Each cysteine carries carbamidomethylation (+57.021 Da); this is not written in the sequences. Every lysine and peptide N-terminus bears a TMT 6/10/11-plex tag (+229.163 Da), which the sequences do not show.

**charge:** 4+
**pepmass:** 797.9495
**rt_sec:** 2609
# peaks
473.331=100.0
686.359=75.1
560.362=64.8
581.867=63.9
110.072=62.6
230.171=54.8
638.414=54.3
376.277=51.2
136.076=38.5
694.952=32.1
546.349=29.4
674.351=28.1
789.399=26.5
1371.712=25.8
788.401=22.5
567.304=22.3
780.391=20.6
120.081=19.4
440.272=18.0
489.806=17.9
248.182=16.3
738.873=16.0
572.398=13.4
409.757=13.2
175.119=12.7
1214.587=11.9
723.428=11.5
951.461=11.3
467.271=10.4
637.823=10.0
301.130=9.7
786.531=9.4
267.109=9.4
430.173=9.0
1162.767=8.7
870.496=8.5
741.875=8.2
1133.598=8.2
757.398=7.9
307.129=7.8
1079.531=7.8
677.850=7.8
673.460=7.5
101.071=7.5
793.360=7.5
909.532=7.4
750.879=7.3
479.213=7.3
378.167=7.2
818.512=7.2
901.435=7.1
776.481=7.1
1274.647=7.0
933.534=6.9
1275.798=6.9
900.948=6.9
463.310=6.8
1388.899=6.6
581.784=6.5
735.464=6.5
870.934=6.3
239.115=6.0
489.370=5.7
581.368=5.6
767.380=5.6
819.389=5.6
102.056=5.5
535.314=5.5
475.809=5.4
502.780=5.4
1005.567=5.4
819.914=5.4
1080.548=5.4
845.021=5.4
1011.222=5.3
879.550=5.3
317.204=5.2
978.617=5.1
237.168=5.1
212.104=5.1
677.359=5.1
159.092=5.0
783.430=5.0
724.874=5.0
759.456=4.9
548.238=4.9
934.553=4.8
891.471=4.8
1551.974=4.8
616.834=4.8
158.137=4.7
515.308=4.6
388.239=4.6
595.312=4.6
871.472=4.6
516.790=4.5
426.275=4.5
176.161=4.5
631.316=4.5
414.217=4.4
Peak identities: 175.119 y1; 818.512 y5; 409.757 y5²⁺; 933.534 y6; 467.271 y6²⁺; 1274.647 y9; 637.823 y9²⁺; 1371.712 y10; 686.359 y10²⁺; 750.879 y11²⁺; 900.948 y13²⁺; 879.550 b3; 440.272 b3²⁺; 978.617 b4; 489.806 b4²⁺; 546.349 b5²⁺; 581.867 b6²⁺; 1275.798 b7; 638.414 b7²⁺; 1388.899 b8; 694.952 b8²⁺; 1551.974 b9; 776.481 b9²⁺; 845.021 b10²⁺; 909.532 b11²⁺; 1005.567 b20³⁺; 677.359 y10-H2O²⁺; 677.850 y10-NH3²⁺; 741.875 y11-H2O²⁺; 239.115 HE-CO internal; 267.109 HE internal; 301.130 YH internal; 414.217 LYH internal; 430.173 YHE internal; 101.071 Q immonium; 102.056 E immonium; 110.072 H immonium; 136.076 Y immonium; 230.171 intact tag
Potential peptides:
* KYEVLALLYHEPPEDDKASQR (very strong, 99%)
PTMs: only the fixed ones
Molecular formula: C136[13C]12H233N32[15N]3O42
Theoretical neutral mass: 3187.7486 Da
Protein match: Calsequestrin-1 (CASQ1, P31415)
Species: Homo sapiens
Residues whose order the peaks leave open: K1-E3, P13-D15, K17-Q20

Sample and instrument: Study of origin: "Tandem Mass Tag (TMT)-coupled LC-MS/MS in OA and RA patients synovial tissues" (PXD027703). The sample derives from Homo sapiens. Sample conditions: run type: fraction series; material: synovial tissue; mixed groups: rheumatoid arthritis pools and osteoarthritis pools; extract: high pH reversed-phase peptide fraction. The sample was digested using trypsin. Setup: Q Exactive, HCD.